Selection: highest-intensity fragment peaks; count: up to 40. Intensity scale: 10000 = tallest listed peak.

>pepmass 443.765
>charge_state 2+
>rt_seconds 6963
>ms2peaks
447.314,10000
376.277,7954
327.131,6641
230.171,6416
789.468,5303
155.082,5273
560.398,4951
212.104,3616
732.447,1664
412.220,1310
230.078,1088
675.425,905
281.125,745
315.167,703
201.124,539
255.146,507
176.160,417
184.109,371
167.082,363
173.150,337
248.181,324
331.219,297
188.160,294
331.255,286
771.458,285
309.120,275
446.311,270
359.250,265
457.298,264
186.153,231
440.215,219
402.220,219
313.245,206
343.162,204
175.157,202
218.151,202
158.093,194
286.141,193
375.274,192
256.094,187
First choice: GDPGLAK(+229.16)
Conf.: 40%
Competing matches: GPDGLAK(+229.16) (30%); none of these (30%)
Interpreted peaks (top candidate):
y2	447.314
y1	376.277
b4	327.131
tag ion	230.171
PG internal	155.082
y3	560.398
a5	412.220
b4-H2O	309.120
y1-NH3	359.250
b5	440.215

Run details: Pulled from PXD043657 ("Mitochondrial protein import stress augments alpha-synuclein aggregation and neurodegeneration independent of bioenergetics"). Sample organism: Mus musculus. Recorded for this sample: material: spinal cord, Triton X-100 insoluble fraction; extract: 0.5% Triton X-100 insoluble fraction. The peptides result from digestion with trypsin. The measurements were made on Orbitrap Fusion Lumos.